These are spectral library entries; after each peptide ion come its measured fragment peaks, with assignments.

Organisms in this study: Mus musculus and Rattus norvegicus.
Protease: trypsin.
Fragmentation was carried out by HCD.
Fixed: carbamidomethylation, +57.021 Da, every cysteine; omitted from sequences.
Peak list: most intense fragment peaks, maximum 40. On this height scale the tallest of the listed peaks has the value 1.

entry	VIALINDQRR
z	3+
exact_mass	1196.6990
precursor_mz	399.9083
# m/z	Intensität	Zuordnung
493.28	1.00	y8++
185.17	0.58	a2
175.12	0.38	y1
157.13	0.31	IA-CO internal
230.14	0.23	y3++
472.29	0.21
549.83	0.20	y9++
185.13	0.20	IA internal
671.33	0.19	y5-NH3
129.10	0.18
628.39	0.17
120.08	0.16
136.08	0.16
110.07	0.16
382.13	0.15
457.76	0.15	y7++
784.41	0.15	y6-NH3
173.13	0.12
143.12	0.12
213.16	0.11	b2
383.11	0.10
701.41	0.10
459.28	0.10	y3
699.41	0.09
199.18	0.09
288.20	0.08
147.11	0.08
572.35	0.07
201.12	0.07
130.09	0.07
158.09	0.07	y1-NH3
171.11	0.06
302.80	0.06
272.17	0.06
359.20	0.05
228.14	0.05	IN internal
498.78	0.05
112.09	0.05	imm. R-NH3
187.11	0.05
255.15	0.05
$$$$
P(correct): 99%

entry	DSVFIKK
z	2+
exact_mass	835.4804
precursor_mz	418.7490
# m/z	Intensität	Zuordnung
129.10	1.00	y1-H2O
147.11	0.66	y1
535.36	0.40	y4
331.24	0.40
130.09	0.38	y1-NH3
260.20	0.31
444.32	0.31
275.21	0.30	y2
175.07	0.30	a2
120.08	0.29	imm. F
110.07	0.28
185.13	0.24
157.13	0.22
158.09	0.20
256.17	0.18
515.36	0.17
225.10	0.17
203.07	0.16	b2
633.23	0.15
175.12	0.15
242.19	0.15
634.44	0.15	y5
284.12	0.14	b3-H2O
159.11	0.14
608.24	0.12
136.08	0.12
388.29	0.11	y3
679.28	0.09
704.27	0.09
247.15	0.08
505.17	0.08
141.07	0.08
102.06	0.08
130.05	0.08
632.37	0.07
480.18	0.07
522.19	0.07
327.20	0.07
306.12	0.06
186.09	0.06
$$$$
P(correct): 99%

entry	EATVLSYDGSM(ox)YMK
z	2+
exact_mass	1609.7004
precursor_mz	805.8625
# m/z	Intensität	Zuordnung
284.12	1.00	b3-H2O
1033.44	0.86	y9-CH4SO
1097.43	0.85	y9
383.19	0.70	b4-H2O
302.14	0.61	b3
1146.51	0.55	y10-CH4SO
1210.51	0.52	y10
266.11	0.47
337.19	0.45
355.20	0.40
173.13	0.39	TV-CO internal
1010.40	0.37	y8
201.09	0.36	b2
732.31	0.36	y6
946.40	0.35	y8-CH4SO
668.31	0.34	y6-CH4SO
201.12	0.32	TV internal
183.08	0.31	b2-H2O
783.34	0.28	y7-CH4SO
847.33	0.27	y7
365.18	0.26
1098.42	0.25
173.09	0.21	a2
401.20	0.19	b4
441.22	0.19	y3
254.15	0.16
278.15	0.16	y2
302.78	0.15
136.08	0.12	imm. Y
147.11	0.12	y1
155.08	0.12
129.10	0.12	y1-H2O
256.13	0.11
155.12	0.11
373.21	0.11	a4
185.17	0.10
243.14	0.10
370.20	0.10
1245.57	0.10
496.28	0.09	b5-H2O
$$$$
P(correct): 99%